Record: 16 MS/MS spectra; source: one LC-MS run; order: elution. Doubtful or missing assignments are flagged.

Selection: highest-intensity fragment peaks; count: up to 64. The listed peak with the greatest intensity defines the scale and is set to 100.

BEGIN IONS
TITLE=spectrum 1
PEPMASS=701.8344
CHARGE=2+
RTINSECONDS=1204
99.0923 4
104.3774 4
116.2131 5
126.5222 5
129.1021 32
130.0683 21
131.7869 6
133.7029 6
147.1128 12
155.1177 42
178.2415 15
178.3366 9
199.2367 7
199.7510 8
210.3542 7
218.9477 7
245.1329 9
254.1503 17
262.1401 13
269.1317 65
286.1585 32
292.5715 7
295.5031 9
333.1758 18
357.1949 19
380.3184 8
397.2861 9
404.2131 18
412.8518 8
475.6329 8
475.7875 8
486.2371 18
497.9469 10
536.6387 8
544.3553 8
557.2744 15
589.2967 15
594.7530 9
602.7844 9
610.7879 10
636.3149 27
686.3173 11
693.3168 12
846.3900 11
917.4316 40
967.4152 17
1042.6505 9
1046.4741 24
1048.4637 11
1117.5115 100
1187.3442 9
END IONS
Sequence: [+26.0157]-MKAEAEQNAAADK
Certainty: 80%
Ion assignments:
129.10 y1-H2O+
130.07 a1+
147.11 y1+
262.14 y2+
269.13 b2-NH3+
286.16 b2+
333.18 y3+
357.19 b3+
404.21 y4+
486.24 b4+
557.27 b5+
589.30 y6+
686.32 b6+
693.32 prec-NH3++
846.39 y8+
917.43 y9+
1046.47 y10+
1117.51 y11+

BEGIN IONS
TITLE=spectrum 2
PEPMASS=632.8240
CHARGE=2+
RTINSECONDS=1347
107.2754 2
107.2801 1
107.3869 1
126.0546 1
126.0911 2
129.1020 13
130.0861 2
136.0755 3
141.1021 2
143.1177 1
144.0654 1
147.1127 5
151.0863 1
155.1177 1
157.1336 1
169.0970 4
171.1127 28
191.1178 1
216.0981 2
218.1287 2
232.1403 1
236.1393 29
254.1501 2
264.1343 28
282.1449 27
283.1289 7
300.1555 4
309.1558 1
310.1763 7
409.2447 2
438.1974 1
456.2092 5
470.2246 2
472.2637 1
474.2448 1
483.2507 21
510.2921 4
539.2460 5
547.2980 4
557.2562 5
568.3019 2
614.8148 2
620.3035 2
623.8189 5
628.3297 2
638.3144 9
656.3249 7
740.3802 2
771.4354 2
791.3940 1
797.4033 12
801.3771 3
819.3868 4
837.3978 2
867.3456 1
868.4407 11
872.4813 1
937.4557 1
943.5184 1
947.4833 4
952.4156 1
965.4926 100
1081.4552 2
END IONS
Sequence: [+42.0106]-EKPAGTETVYK
Certainty: 85%
Other contenders: EK[+42.0106]PAGTETVYK (5%)
Same sequence; the site is what is uncertain.
Mods: acetylation on the N-terminus | Calculated mass: 1263.6347 Da | Precursor error: -1.0 ppm | Backbone bonds with an ion: 9 of 10
Ion assignments (best match):
129.10 y1-H2O+
130.09 y1-NH3+
136.08 imm. Y
141.10 PA-CO internal
144.07 a1+
147.11 y1+
169.10 PA internal
282.14 b2-H2O+
283.13 b2-NH3+
300.16 b2+
310.18 y2+
409.24 y3+
456.21 PAGTE internal
474.24 y9-H2O++
483.25 y9++
510.29 y4+
547.30 y10++
557.26 PAGTET internal
623.82 prec-H2O++
740.38 y6+
797.40 y7+
868.44 y8+
937.46 b9-H2O+
947.48 y9-H2O+
965.49 y9+

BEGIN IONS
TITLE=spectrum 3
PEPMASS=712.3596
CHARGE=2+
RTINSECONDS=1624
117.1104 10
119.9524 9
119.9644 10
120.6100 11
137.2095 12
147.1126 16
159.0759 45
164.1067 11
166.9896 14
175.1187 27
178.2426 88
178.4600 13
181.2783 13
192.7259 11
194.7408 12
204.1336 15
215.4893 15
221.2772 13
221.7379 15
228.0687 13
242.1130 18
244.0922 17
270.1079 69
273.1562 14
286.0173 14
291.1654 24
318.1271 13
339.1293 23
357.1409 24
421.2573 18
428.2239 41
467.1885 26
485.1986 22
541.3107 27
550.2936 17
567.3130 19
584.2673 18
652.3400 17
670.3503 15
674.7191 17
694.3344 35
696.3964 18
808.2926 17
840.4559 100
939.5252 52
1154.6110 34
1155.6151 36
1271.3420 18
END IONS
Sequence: [+26.0157]-DQSQVGIEIHSGK
Certainty: 90%
Mods: an acetaldehyde adduct on the N-terminus | Calculated mass: 1422.7103 Da | Precursor error: -4.0 ppm | Backbone bonds with an ion: 10 of 12 | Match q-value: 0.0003
Ion assignments:
147.11 y1+
204.13 y2+
242.11 a2+
270.11 b2+
273.16 y3-H2O+
291.17 y3+
339.13 b3-H2O+
357.14 b3+
428.22 y4+
467.19 b4-H2O+
485.20 b4+
541.31 y5+
584.27 b5+
652.34 y6-H2O+
670.35 y6+
840.46 y8+
939.53 y9+
1154.61 y11+
1155.62 y11+ iso1

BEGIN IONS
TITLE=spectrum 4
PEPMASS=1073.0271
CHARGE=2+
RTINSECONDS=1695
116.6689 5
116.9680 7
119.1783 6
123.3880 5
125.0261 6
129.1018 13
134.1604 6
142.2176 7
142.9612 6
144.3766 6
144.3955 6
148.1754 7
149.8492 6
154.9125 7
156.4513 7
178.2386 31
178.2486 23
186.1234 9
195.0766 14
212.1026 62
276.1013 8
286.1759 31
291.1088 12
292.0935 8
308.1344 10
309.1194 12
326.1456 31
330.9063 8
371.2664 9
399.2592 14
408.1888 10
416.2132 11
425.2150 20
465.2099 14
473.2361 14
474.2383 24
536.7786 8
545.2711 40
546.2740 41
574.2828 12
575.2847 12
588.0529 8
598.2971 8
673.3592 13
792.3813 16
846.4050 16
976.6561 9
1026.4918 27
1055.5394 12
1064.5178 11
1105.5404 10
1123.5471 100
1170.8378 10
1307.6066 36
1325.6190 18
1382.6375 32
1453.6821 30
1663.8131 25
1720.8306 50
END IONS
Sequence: NPNVGPIAGW[+15.9949]PPHTSVENSR
Certainty: 75%
Ion assignments:
195.08 b2-NH3+
212.10 b2+
308.13 b3-H2O+
309.12 b3-NH3+
326.15 b3+
408.19 b4-NH3+
425.22 b4+
465.21 b5-NH3+
792.38 y7+
1026.49 y9+
1064.52 prec-NH3++
1105.54 y10-H2O+
1123.55 y10+
1307.61 y11-H2O+
1325.62 y11+
1382.64 y12+
1453.68 y13+
1663.81 y15+
1720.83 y16+

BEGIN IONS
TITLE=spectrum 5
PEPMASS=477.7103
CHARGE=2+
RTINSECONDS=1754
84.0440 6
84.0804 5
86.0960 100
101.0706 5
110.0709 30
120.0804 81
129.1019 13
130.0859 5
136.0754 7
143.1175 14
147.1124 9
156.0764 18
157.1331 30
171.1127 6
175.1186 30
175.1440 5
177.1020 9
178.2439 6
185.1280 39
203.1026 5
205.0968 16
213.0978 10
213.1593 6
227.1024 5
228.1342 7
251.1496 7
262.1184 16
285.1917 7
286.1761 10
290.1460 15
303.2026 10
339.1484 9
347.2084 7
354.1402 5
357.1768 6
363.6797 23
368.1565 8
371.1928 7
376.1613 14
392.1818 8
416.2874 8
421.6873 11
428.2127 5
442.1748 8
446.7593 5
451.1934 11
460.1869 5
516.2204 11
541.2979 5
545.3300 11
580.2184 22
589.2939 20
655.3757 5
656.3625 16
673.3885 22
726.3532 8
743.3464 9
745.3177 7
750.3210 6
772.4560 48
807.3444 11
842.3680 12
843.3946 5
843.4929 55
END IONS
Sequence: FGGIGM[+15.9949]YGH
Certainty: 95%
Mods: oxidation on M6 | Calculated mass: 953.4065 Da | Precursor error: -0.5 ppm | Backbone bonds with an ion: 7 of 8 | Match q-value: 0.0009 | Organism: Prevotella intermedia
Ion assignments:
86.10 imm. L/I
110.07 imm. H
120.08 imm. F
136.08 imm. Y
156.08 y1+
177.10 a2+
205.10 b2+
213.10 y2+
228.13 GGI internal
262.12 b3+
376.16 y3+
516.22 y5-CH4SO+
580.22 y5+
743.35 y8-CH4SO+
750.32 y7+
807.34 y8+

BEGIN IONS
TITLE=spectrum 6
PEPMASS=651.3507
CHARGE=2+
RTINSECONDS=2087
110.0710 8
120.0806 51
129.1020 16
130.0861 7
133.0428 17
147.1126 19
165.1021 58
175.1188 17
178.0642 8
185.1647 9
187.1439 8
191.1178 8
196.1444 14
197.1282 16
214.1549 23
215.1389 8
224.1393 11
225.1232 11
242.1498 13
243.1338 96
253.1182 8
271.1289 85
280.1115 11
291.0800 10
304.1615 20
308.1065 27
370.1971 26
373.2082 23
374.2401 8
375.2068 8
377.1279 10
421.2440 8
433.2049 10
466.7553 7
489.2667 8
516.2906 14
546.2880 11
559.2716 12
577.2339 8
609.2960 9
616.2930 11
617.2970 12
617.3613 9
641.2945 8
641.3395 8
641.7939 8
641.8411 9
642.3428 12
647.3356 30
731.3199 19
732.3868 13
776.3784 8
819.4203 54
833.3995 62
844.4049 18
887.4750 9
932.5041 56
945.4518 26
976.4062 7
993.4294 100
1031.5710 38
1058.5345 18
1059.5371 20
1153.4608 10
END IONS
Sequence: [+42.0106]-DIVISDKDLNK
Certainty: 60%
Ion assignments:
129.10 y1-H2O+
130.09 y1-NH3+
147.11 y1+
243.13 a2+
253.12 b2-H2O+
271.13 b2+
370.20 b3+
374.24 y3+
466.76 y8++
489.27 y4+
516.29 y9++
617.36 y5+
642.34 prec-H2O++
732.39 y6+
819.42 y7+
932.50 y8+
1031.57 y9+

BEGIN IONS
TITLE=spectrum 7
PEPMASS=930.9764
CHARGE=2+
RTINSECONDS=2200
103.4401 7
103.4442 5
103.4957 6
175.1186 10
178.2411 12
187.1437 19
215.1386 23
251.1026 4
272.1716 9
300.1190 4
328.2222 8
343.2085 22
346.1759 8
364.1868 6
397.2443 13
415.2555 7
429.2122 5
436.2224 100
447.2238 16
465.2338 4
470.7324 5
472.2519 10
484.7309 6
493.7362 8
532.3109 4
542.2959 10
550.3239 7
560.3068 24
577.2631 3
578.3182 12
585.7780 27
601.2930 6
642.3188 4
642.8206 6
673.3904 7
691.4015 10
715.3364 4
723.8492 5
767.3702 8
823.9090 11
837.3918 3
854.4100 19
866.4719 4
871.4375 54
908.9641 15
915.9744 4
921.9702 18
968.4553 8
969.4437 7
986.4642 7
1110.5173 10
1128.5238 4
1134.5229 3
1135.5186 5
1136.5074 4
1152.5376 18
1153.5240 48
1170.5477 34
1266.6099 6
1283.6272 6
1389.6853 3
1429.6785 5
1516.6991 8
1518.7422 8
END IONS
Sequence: TLLSYIPSN[+0.9840]NREEAPR
Certainty: 99%
Mods: deamidation on N9 | Calculated mass: 1859.9377 Da | Precursor error: +0.3 ppm | Backbone bonds with an ion: 12 of 15 | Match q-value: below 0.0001
Ion assignments:
175.12 y1+
187.14 a2+
215.14 b2+
251.10 SY internal
272.17 y2+
300.12 PSN[+0.9840] internal
328.22 b3+
343.21 y3+
346.18 LSY-H2O internal
364.19 LSY internal
397.24 b4-H2O+
415.26 b4+
472.25 y4+
484.73 y8-H2O++
493.74 y8++
550.32 a5+
560.31 b5-H2O+
577.26 y10-NH3++
578.32 b5+
585.78 y10++
601.29 y5+
642.32 y11++
642.82 y11++ iso1
673.39 b6-H2O+
691.40 b6+
715.34 y12-NH3++
723.85 y12++
767.37 y13++
823.91 y14++
854.41 y7-NH3+
871.44 y7+
921.97 prec-H2O++
968.46 y8-H2O+
969.44 y8-NH3+
986.46 y8+
1152.54 y10-H2O+
1153.52 y10-NH3+
1170.55 y10+
1266.61 y11-NH3+
1283.63 y11+
1429.68 y12-NH3+
1516.70 y13-NH3+
1518.74 b13+

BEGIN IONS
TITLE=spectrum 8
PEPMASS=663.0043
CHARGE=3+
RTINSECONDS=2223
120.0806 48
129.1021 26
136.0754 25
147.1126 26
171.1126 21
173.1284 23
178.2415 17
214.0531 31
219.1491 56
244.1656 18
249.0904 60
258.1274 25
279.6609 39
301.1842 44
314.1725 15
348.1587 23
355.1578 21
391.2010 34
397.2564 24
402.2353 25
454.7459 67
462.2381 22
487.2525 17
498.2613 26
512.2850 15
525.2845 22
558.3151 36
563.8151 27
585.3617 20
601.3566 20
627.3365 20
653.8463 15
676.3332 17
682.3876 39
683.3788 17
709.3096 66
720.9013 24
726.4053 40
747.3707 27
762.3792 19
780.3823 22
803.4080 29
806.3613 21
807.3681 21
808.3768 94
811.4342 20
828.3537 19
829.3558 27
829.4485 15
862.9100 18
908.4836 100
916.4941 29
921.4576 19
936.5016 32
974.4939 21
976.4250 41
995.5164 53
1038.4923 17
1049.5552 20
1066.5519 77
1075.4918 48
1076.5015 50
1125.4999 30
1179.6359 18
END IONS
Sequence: HVHIAC[+47.9847]VIASPEGIDHIK
Certainty: 90%
Mods: trioxidation on C6 | Calculated mass: 1985.9993 Da | Precursor error: -4.1 ppm | Backbone bonds with an ion: 11 of 17 | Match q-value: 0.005
Ion assignments:
129.10 y1-H2O+
147.11 y1+
279.66 b5++
355.16 b6++
397.26 y3+
454.75 y8++
498.26 y9++
512.29 y4+
558.32 b5+
682.39 y6+
709.31 b6+
780.38 a7+
808.38 b7+
811.43 y7+
908.48 y8+
921.46 b8+
974.49 b9-H2O+
995.52 y9+
1066.55 y10+
1179.64 y11+

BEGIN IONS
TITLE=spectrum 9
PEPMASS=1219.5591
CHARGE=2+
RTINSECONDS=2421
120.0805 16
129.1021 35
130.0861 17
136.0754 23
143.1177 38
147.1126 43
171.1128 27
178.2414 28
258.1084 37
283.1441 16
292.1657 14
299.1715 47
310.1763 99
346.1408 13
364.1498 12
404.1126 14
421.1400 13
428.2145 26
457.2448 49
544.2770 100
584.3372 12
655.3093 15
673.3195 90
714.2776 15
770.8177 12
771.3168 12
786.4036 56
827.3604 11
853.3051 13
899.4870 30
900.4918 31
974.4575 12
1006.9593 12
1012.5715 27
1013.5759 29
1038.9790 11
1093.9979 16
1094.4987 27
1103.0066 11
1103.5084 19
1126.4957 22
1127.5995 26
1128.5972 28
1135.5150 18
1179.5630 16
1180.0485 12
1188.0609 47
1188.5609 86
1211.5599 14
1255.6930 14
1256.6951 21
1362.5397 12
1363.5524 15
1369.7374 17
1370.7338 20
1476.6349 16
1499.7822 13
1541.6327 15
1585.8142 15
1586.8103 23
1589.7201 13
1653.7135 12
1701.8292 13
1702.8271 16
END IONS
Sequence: AVQEM[+31.9898]M[+15.9949]DSENKDLLIESFYK
Certainty: 90%
Mods: dioxidation on M5 and oxidation on M6 | Calculated mass: 2437.1029 Da | Precursor error: +0.3 ppm | Backbone bonds with an ion: 15 of 19 | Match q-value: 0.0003
Ion assignments:
120.08 imm. F
129.10 y1-H2O+
130.09 y1-NH3+
136.08 imm. Y
143.12 a2+
147.11 y1+
171.11 b2+
258.11 QE internal
292.17 y2-H2O+
299.17 b3+
310.18 y2+
346.14 ESF-H2O internal
364.15 ESF internal
421.14 QEM[+31.9898] internal
428.21 b4+
457.24 y3+
544.28 y4+
655.31 y5-H2O+
673.32 y5+
786.40 y6+
853.31 b7+
899.49 y7+
900.49 y7+ iso1
1012.57 y8+
1013.58 y8+ iso1
1127.60 y9+
1128.60 y9+ iso1
1255.69 y10+
1256.70 y10+ iso1
1362.54 b12-CH4SO+
1363.55 b12-CH4SO+ iso1
1369.74 y11+
1370.73 y11+ iso1
1585.81 y13+
1586.81 y13+ iso1

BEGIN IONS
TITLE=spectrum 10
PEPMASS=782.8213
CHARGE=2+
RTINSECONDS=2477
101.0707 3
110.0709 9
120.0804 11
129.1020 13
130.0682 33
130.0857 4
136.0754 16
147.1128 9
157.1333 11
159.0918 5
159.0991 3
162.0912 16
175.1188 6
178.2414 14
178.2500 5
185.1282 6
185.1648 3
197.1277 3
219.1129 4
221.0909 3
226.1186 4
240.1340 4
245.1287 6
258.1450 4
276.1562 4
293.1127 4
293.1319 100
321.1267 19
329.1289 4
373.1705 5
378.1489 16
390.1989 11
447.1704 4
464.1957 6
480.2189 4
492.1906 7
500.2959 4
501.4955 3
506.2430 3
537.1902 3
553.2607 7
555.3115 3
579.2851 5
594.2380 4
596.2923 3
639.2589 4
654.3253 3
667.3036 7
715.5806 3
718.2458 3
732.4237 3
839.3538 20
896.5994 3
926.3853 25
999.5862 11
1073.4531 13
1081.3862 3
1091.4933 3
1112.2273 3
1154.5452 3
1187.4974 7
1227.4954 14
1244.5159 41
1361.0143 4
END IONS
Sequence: [+26.0157]-YMGNFSGDNYNEK
Certainty: 80%
Ion assignments:
120.08 imm. F
129.10 y1-H2O+
130.09 y1-NH3+
136.08 imm. Y
147.11 y1+
162.09 a1+
258.15 y2-H2O+
276.16 y2+
293.13 a2+
321.13 b2+
373.17 y3-NH3+
378.15 b3+
390.20 y3+
464.20 a4+
492.19 b4+
553.26 y4+
639.26 b5+
667.30 y5+
839.35 y7+
926.39 y8+
1073.45 y9+
1187.50 y10+
1227.50 y11-NH3+
1244.52 y11+

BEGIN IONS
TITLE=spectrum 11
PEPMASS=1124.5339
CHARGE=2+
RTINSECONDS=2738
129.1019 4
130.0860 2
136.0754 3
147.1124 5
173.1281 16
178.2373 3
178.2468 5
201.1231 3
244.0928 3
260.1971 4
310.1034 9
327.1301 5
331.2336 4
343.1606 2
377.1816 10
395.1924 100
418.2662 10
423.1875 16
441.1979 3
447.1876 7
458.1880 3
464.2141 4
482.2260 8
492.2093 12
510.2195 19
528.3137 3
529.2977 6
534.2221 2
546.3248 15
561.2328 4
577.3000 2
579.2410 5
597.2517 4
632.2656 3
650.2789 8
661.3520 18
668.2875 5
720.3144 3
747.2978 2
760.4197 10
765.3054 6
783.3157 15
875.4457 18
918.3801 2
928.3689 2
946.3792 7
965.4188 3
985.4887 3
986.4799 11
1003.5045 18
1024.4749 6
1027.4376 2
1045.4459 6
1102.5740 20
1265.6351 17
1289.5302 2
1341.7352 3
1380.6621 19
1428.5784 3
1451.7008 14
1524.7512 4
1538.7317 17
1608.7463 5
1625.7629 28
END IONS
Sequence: SLPD[-18.0106]DISSADYVQDVDQSALK
Certainty: 85%
Mods: dehydration on D4 | Calculated mass: 2247.0543 Da | Precursor error: -0.5 ppm | Backbone bonds with an ion: 18 of 20 | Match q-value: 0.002
Ion assignments:
129.10 y1-H2O+
130.09 y1-NH3+
136.08 imm. Y
147.11 y1+
173.13 a2+
201.12 b2+
244.09 QD internal
260.20 y2+
310.10 PD[-18.0106]D internal
331.23 y3+
343.16 VQD internal
377.18 b4-H2O+
395.19 b4+
418.27 y4+
423.19 LPD[-18.0106]D internal
458.19 QDVD internal
482.23 a5+
492.21 b5-H2O+
510.22 b5+
528.31 y5-H2O+
529.30 y5-NH3+
546.32 y5+
597.25 PD[-18.0106]DISS internal
661.35 y6+
760.42 y7+
875.45 y8+
965.42 b10-H2O+
985.49 y9-H2O+
986.48 y9-NH3+
1003.50 y9+
1024.47 y19++
1102.57 y10+
1265.64 y11+
1380.66 y12+
1451.70 y13+
1538.73 y14+
1608.75 y15-NH3+
1625.76 y15+

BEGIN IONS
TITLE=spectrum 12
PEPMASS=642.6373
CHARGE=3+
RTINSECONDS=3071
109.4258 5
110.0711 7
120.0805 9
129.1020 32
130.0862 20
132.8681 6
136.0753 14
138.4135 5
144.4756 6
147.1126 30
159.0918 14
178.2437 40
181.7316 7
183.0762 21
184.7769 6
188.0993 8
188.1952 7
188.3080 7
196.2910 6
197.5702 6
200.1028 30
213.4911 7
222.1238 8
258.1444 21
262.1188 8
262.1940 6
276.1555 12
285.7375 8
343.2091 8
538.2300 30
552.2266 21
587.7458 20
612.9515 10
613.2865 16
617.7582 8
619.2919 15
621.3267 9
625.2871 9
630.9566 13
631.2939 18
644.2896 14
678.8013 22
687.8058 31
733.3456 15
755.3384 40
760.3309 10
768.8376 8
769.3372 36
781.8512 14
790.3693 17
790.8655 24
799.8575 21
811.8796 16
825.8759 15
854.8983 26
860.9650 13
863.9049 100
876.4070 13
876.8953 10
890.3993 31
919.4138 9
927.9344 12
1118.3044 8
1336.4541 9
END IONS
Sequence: AQFNVVYNEAISYLEK and a calcium ion in place of two protons (+37.947 Da), position not fixed by the fragments
Certainty: 40%
Ion assignments:
120.08 imm. F
129.10 y1-H2O+
130.09 y1-NH3+
136.08 imm. Y
147.11 y1+
183.08 b2-NH3+
200.10 b2+
258.14 y2-H2O+
276.16 y2+
621.33 y5-H2O+
733.35 y12++
781.85 y13-NH3++
790.37 y13++
790.87 y13++ iso1
854.90 y14-H2O++
863.90 y14++
927.93 y15++

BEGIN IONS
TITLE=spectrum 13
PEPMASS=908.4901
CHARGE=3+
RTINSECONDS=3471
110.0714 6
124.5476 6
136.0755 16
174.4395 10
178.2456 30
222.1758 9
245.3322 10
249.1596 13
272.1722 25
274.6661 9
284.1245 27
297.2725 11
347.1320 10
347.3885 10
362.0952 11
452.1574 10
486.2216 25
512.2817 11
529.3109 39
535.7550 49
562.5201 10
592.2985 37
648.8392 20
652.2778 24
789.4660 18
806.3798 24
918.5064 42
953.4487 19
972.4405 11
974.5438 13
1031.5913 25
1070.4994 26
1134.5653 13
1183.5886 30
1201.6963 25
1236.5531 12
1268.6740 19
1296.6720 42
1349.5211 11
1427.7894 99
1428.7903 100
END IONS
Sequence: AHDGRN[+0.9840]YGVVLIPEGLIEFIPSIGR
Certainty: 85%
Mods: deamidation on N6 | Calculated mass: 2722.4443 Da | Precursor error: +1.5 ppm | Backbone bonds with an ion: 10 of 24 | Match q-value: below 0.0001 | Organism: Prevotella intermedia
Ion assignments:
110.07 imm. H
136.08 imm. Y
284.12 PEG internal
486.22 b9++
512.28 y5-NH3+
529.31 y5+
535.76 b10++
592.30 b11++
648.84 b12++
652.28 b6+
789.47 y7+
918.51 y8+
1031.59 y9+
1070.50 b10+
1183.59 b11+
1201.70 y11+
1268.67 a12+
1296.67 b12+
1427.79 y13+
1428.79 y13+ iso1

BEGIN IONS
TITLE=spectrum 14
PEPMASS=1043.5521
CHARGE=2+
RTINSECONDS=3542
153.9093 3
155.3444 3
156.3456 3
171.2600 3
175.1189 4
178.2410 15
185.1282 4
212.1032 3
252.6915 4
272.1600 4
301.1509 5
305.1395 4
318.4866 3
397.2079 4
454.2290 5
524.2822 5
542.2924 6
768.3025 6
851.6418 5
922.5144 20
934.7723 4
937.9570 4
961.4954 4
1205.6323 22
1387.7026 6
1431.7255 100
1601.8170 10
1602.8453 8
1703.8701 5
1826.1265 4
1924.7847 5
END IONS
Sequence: IAAQTGIPEPADWFSTLLR
Certainty: 90%
Mods: none | Calculated mass: 2085.0895 Da | Precursor error: +0.1 ppm | Backbone bonds with an ion: 7 of 18 | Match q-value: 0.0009 | Organism: Prevotella intermedia
Ion assignments:
175.12 y1+
185.13 b2+
272.16 TGI internal
301.15 AQT internal
397.21 GIPE internal
524.28 b6-H2O+
542.29 b6+
922.51 y7+
961.50 b10-NH3+
1205.63 y10+
1431.73 y12+
1601.82 y14+

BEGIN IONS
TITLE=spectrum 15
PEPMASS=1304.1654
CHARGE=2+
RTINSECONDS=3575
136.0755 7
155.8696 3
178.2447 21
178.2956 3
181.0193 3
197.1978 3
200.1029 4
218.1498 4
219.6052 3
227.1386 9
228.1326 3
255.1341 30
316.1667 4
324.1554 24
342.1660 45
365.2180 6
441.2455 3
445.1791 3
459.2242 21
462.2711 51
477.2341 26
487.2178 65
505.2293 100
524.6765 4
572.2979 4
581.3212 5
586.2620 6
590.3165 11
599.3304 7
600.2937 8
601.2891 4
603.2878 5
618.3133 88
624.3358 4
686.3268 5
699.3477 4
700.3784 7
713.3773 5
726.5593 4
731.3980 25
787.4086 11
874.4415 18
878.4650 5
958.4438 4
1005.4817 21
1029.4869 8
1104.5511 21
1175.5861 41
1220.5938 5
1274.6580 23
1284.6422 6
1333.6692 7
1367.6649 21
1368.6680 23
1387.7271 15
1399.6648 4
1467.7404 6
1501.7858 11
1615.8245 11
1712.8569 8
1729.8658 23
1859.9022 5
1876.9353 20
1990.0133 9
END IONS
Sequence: [+26.0157]-VESYLLFNNNLVAVMSSTHPFAK
Certainty: 90%
Mods: an acetaldehyde adduct on the N-terminus | Calculated mass: 2606.3203 Da | Precursor error: -1.6 ppm | Backbone bonds with an ion: 20 of 22 | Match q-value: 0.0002
Ion assignments:
136.08 imm. Y
218.15 y2+
227.14 a2+
228.13 NL internal
255.13 b2+
316.17 PFA internal
324.16 b3-H2O+
342.17 b3+
365.22 y3+
441.25 NNLV internal
462.27 y4+
477.23 a4+
487.22 b4-H2O+
505.23 b4+
590.32 a5+
599.33 y5+
618.31 b5+
700.38 y6+
731.40 b6+
787.41 y7+
874.44 y8+
878.47 b7+
1005.48 y9+
1104.55 y10+
1175.59 y11+
1220.59 b10+
1274.66 y12+
1333.67 b11+
1387.73 y13+
1501.79 y14+
1615.82 y15+
1712.86 y16-NH3+
1729.87 y16+
1859.90 y17-NH3+
1876.94 y17+
1990.01 y18+

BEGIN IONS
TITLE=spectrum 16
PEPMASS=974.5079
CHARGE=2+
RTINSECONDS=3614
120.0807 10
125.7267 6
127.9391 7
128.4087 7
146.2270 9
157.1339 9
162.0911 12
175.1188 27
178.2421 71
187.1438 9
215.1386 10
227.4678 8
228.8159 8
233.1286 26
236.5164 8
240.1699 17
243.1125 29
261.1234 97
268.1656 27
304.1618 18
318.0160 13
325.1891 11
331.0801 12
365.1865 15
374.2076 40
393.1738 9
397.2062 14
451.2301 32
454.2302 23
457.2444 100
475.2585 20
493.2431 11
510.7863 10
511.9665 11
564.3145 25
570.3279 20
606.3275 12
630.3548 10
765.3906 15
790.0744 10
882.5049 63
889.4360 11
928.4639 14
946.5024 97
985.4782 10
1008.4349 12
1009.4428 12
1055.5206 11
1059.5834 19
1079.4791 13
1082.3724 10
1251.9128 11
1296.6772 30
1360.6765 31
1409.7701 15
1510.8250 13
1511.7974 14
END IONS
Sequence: [+42.0106]-FAITIGDELPSGVLQM[+15.9949]AK
Certainty: 90%
Mods: acetylation on the N-terminus and oxidation on M16 | Calculated mass: 1947.0023 Da | Precursor error: -0.5 ppm | Backbone bonds with an ion: 9 of 17 | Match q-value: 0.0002 | Organism: Prevotella intermedia
Ion assignments:
120.08 imm. F
162.09 a1+
187.14 IT-CO internal
215.14 IT internal
233.13 a2+
243.11 b2-H2O+
261.12 b2+
365.19 y3+
374.21 b3+
457.24 b4-H2O+
475.26 b4+
493.24 y4+
570.33 b5-H2O+
606.33 y5+
882.50 y9-CH4SO+
889.44 b8+
946.50 y9+
1059.58 y10+
1296.68 y13-CH4SO+
1360.68 y13+
1409.77 y14-CH4SO+

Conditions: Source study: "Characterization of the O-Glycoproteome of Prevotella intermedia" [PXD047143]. The origin of the sample is Prevotella intermedia ATCC 25611 = DSM 20706. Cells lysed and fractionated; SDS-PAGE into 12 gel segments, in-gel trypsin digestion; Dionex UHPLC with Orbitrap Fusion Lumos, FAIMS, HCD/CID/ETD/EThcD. Sample details: strain: ATCC 25611. Digestion protease: trypsin. Spectra were recorded on Orbitrap Fusion Lumos using HCD fragmentation.